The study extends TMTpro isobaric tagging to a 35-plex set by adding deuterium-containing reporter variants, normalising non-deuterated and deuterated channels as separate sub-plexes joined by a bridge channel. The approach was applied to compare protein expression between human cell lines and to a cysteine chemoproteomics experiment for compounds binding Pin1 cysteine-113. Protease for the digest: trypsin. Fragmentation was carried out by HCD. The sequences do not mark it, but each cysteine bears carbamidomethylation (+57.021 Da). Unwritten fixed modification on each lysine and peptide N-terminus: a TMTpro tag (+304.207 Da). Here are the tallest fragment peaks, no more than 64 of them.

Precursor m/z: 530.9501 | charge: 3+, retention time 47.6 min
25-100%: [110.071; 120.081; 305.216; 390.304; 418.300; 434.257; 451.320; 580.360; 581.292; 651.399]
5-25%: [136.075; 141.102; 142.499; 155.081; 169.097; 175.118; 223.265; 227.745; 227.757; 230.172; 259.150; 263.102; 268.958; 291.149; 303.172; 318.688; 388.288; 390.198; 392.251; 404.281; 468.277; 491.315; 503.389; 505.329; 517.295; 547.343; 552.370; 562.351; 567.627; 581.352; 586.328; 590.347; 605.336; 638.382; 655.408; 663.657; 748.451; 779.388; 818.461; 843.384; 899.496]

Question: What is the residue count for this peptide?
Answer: The peptide has 8 residues.

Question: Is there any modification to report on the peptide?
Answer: Yes. On the peptide: oxidation on M2.

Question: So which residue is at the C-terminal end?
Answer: K (lysine).

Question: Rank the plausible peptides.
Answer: EM[+15.9949]FDPAEK (high, 99%)

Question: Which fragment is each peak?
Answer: 120.081 -> Imm-F, 305.216 -> tag ion, 434.257 -> b1, 451.320 -> y1, 517.295 -> b2-CH4SO, 562.351 -> y2-H2O, 580.360 -> y2, 581.292 -> b2, 651.399 -> y3, 748.451 -> y4, 779.388 -> b4-CH4SO, 843.384 -> b4

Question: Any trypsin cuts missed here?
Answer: Count: 0.

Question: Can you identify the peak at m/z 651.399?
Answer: Assignment for m/z 651.399: y3, i.e. the last 3 residues (AEK), charge 1+.

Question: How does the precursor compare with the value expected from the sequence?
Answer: Error +1.8 ppm vs. calculated m/z 530.9492.

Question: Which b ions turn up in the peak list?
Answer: b1, b2 and b4.